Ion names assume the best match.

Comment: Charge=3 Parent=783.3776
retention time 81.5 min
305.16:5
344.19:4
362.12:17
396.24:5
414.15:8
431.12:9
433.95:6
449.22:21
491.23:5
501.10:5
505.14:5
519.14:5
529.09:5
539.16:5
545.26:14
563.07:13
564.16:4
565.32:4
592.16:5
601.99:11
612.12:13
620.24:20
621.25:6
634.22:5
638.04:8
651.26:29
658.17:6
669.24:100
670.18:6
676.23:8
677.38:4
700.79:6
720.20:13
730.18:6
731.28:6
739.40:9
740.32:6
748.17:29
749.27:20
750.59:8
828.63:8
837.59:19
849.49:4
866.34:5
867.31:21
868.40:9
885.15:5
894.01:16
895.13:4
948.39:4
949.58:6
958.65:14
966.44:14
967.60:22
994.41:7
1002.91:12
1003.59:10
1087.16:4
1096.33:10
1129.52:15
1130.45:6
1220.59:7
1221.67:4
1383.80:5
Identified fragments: 669.24 -> y7+ | 651.26 -> y7-H2O+ | 449.22 -> y5+ | 362.12 -> y4+ | 545.26 -> b6-H2O+ or b11-H2O++ | 612.12 -> y6+ | 563.07 -> b6+ | 1002.91 -> y19++ | 601.99 -> b12-H2O++ | 431.12 -> y5-H2O+ | 676.23 -> b7+ | 1220.59 -> b12+ | 670.18 -> y7+ iso1 | 658.17 -> b7-H2O+ | 305.16 -> y3+ | 866.34 -> y9+ | 344.19 -> y4-H2O+ | 564.16 -> b6+ iso1 | 677.38 -> b7+ iso1 | 1221.67 -> b12+ iso1 | 948.39 -> y10-NH3+
Ranking:
* SAGEAFIIC[+57.0215]GTLYVT[-18.0106]NGYSGGTK, probability 0.55
* SAGEAFIIC[+57.0215]GTLYVTNGYS[-18.0106]GGTK, probability 0.15
* SAGEAFIIC[+57.0215]GTLYVTNGYSGGT[-18.0106]K, probability 0.05
The peaks do not settle the modification site.
Observed mass: 2347.111 Da

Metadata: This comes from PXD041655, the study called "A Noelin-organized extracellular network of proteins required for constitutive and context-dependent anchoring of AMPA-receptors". The study's record names Mus musculus and Rattus norvegicus. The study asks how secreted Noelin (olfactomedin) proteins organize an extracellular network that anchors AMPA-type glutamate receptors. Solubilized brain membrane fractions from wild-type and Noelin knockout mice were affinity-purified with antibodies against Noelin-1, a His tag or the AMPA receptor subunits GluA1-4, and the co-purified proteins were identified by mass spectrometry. Peptides were produced with trypsin as the protease. Which fragmentation method? CID. Fragment tolerance: 0.5 m/z.